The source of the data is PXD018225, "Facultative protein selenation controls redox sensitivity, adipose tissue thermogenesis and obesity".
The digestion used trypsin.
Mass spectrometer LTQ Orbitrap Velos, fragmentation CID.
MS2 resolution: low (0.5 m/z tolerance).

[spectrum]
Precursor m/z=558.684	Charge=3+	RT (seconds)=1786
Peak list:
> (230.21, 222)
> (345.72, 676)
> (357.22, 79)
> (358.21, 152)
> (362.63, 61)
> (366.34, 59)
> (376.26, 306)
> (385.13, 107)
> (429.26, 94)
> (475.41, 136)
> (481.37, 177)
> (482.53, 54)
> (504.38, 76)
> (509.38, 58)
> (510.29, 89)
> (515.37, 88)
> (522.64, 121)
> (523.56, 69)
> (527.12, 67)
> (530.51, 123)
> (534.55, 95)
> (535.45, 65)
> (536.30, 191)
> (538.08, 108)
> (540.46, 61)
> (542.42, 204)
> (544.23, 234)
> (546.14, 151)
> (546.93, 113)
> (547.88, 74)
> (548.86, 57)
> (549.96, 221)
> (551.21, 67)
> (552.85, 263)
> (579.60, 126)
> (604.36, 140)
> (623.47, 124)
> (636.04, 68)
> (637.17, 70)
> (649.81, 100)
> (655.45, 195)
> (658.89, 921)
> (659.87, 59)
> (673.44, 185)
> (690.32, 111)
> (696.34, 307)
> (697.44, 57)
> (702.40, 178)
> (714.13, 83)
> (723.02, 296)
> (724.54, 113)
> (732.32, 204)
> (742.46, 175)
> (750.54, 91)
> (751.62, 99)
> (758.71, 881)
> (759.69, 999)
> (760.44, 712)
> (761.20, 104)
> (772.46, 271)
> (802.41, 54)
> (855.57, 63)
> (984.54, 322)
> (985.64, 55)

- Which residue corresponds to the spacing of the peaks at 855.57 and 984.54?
  That is a gap of 128.97, so it matches glutamate (E) (residue mass 129.04).

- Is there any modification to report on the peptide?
  Yes; a TMT 6/10/11-plex tag on the N-terminus and a TMT 6/10/11-plex tag on K11.

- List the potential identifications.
  * [TMT6plex]-QALLSLEGTRK[TMT6plex] (0.99)

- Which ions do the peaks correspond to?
  * 345.72 = y4^2+
* 358.21 = b1
* 362.63 = b5-H2O^2+
* 376.26 = y1
* 429.26 = b2
* 510.29 = y7^2+
* 515.37 = y2-NH3
* 542.42 = b3
* 552.85 = p-H2O^3+
* 623.47 = y9^2+
* 649.81 = b10^2+ or y10-H2O^2+
* 655.45 = b4
* 658.89 = y10^2+
* 673.44 = y4-NH3
* 690.32 = y4
* 742.46 = b5
* 802.41 = y5-NH3
* 855.57 = b6
* 984.54 = b7
* 985.64 = b7 isotope

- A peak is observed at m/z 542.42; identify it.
  The m/z 542.42 peak is b3, meaning the first 3 residues (QAL), charge 1+.

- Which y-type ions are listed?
  y1, y4, y7, y9 and y10.

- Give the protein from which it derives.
  Chondroitin sulfate proteoglycan 4 (Cspg4, Q8VHY0), residues 1584 to 1594.